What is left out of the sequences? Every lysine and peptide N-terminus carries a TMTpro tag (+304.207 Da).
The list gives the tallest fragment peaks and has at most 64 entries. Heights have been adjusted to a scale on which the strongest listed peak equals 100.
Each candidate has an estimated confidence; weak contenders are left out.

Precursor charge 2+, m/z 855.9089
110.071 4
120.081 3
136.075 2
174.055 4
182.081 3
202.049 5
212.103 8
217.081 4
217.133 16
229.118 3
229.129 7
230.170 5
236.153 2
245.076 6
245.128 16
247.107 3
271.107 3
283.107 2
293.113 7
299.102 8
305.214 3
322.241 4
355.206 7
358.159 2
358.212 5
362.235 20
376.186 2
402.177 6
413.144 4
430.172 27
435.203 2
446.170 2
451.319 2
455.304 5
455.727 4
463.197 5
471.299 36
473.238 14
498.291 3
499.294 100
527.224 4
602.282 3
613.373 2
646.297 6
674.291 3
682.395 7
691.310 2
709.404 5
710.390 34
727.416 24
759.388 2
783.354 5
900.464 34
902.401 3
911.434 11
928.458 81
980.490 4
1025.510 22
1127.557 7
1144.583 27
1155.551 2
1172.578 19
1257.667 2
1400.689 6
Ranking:
- GHPNW(+31.99)PFLDEY (0.90)
Modifications: dioxidation on W5; Error: +1.3 ppm; Bonds covered: 8 of 10; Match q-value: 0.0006; Species: Mus musculus; Measured neutral mass: 1709.803 Da; Residues whose order the peaks leave open: P3-N4, L8-D9
Fragment matches: 110.071 = imm(H); 120.081 = imm(F); 136.075 = imm(Y); 182.081 = y1; 212.103 = int(PN); 217.081 = int(DE-CO); 217.133 = int(PF-CO); 229.118 = int(LD); 245.076 = int(DE); 245.128 = int(PF); 293.113 = y2-H2O; 305.214 = intact tag; 358.159 = int(LDE); 358.212 = int(PFL); 362.235 = b1; 376.186 = int(FLD); 430.172 = int(PNW(+31.99)); 455.727 = b5-H2O++; 463.197 = int(W(+31.99)PF); 471.299 = a2; 473.238 = int(PFLD); 499.294 = b2; 527.224 = int(PNW(+31.99)P); 602.282 = int(PFLDE); 674.291 = int(PNW(+31.99)PF); 682.395 = a4; 710.390 = b4; 783.354 = y6; 900.464 = a5; 911.434 = b5-NH3; 928.458 = b5; 1025.510 = b6; 1144.583 = a7; 1155.551 = b7-NH3; 1172.578 = b7; 1400.689 = b9

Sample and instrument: Species sampled: Mus musculus. Recorded for this sample: strain: C57BL/6J; genotype: wild type; mixed in run: ages 6, 15, 24 and 30 months. The digestion used trypsin. The spectra were recorded on Orbitrap Fusion Lumos.